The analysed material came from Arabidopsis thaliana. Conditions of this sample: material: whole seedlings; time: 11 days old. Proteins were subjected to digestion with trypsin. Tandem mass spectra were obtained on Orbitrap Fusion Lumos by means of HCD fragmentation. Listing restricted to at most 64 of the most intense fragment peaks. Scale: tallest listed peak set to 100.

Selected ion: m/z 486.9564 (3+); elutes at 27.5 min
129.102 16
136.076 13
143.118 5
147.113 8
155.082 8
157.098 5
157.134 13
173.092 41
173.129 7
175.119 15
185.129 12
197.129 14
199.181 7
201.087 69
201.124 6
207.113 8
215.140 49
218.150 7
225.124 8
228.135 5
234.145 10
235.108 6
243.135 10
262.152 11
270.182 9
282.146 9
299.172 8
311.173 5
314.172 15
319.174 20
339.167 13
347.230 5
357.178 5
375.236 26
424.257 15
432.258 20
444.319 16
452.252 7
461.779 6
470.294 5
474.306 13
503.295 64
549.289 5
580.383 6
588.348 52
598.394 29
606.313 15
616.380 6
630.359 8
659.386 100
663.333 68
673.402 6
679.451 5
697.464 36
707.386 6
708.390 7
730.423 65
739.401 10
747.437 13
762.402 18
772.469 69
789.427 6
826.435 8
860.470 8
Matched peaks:
- y1, 147.113
- y2, 234.145
- y3, 347.230
- y5, 549.289
- y6, 606.313
- y7, 663.333
- y8, 762.402
- b6, 598.394
- b7, 697.464
- y1-H2O, 129.102
- b6-H2O, 580.383
- b7-H2O, 679.451
Proposed peptide: KVVTIGVVGGSDLSK
Match probability: 99%
Could also be: none
Mass error: +1.4 ppm
Intensity explained: 19%
Backbone bonds with an ion: 8 of 14
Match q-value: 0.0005
Residues whose order the peaks leave open: K1-G6, S11-D12
Probably co-isolated: AEIANVLSR, 2+, precursor 486.78. Ions: y1 175.119, b2 201.087, y2 262.152, b3 314.172, y3 375.236, y4 474.306, y5 588.348, y6 659.386, y7 772.469